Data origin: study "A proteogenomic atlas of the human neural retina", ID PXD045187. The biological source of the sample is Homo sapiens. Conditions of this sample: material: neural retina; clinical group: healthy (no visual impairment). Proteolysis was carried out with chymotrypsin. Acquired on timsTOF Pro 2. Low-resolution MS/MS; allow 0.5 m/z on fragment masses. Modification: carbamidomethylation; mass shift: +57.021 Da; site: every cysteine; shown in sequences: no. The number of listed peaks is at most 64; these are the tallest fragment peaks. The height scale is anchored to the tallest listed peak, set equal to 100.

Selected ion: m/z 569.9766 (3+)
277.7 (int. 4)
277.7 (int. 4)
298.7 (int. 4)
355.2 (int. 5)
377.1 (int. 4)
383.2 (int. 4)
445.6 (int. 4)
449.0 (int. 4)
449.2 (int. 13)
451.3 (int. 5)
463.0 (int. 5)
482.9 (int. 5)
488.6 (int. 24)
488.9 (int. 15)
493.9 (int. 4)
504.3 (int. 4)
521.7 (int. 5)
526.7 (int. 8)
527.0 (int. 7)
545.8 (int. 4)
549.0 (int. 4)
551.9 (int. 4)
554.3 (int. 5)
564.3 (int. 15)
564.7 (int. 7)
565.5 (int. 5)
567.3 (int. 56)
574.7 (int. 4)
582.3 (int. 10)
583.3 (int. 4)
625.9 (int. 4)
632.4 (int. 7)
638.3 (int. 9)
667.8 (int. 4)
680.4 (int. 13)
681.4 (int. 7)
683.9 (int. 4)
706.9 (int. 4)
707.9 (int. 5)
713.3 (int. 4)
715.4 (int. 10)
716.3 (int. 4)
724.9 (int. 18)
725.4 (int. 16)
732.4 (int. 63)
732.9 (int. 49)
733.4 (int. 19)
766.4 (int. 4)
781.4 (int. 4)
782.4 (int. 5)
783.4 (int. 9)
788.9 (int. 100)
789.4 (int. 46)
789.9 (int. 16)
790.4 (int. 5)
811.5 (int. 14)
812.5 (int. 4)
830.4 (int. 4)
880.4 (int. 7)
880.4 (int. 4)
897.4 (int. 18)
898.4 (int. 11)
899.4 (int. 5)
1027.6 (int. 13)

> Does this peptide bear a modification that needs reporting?
Nope.

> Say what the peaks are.
811.5,y7
1027.6,y9
632.4,y11++
724.9,y13++
582.3,b5
782.4,b7
897.4,b8
449.2,b8++
732.4,b13++
488.6,b13+++ or b9-H2O++
526.7,y14+++ or b14+++
788.9,y14++ or b14++
583.3,b5 13C
812.5,y7 13C
898.4,b8 13C

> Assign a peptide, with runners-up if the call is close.
#1 MKNAHVTDPRVVDLL [almost certain]

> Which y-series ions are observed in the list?
y7, y9, y11 and y13.

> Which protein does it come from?
NADH dehydrogenase [ubiquinone] 1 alpha subcomplex subunit 6 (NDUFA6, P56556), residues 68 to 82.